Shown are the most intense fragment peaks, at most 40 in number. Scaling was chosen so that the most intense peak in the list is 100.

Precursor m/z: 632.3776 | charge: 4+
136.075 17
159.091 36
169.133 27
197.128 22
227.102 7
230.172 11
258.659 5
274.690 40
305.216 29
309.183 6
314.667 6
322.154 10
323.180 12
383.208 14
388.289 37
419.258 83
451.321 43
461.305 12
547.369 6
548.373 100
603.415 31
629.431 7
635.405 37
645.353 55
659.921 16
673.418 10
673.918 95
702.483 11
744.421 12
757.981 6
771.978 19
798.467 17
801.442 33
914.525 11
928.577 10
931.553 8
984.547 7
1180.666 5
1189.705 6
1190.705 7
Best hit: [TMTpro]-NPEVGLK[TMTpro]PVWYSPK[TMTpro]
ID confidence: 0.99
Modified residues: a TMTpro tag on the N-terminus, a TMTpro tag on K7 and a TMTpro tag on K14 | Formula: C101[13C]21H191N21[15N]6O29 | Calculated monoisotopic mass: 2525.4828 Da | Precursor mass error: -0.6 ppm | Matched intensity: 83% | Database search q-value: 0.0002 | Source protein: Bifunctional glutamate/proline--tRNA ligase (EPRS1, P07814) | Location: 536-549 | Neutral mass: 2525.481 Da | Order not shown by the fragments: P2-E3, P8-V9
Matched peaks: 136.075 Imm-Y, 159.091 Imm-W, 169.133 internal PV-CO, 197.128 internal PV, 227.102 internal PE, 274.690 y_2(2+), 305.216 intact tag, 383.208 internal PVW, 419.258 b_1, 451.321 y_1, 548.373 y_2, 603.415 internal GLK[TMTpro], 629.431 internal K[TMTpro]PV, 635.405 y_3, 645.353 b_3, 673.918 b_7(2+), 702.483 internal VGLK[TMTpro], 744.421 b_4, 771.978 b_9(2+), 798.467 y_4, 801.442 b_5, 914.525 b_6, 928.577 internal PEVGLK[TMTpro], 984.547 y_5, 1180.666 y_7

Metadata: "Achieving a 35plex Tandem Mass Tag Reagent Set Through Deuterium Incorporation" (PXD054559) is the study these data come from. The sample originates from Homo sapiens. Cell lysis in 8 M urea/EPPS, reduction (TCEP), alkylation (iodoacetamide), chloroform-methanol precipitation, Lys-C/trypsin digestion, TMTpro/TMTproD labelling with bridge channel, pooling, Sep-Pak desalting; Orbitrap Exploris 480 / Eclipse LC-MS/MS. Recorded for this sample: material: cells. The proteins underwent trypsin digestion. The data were collected using HCD fragmentation.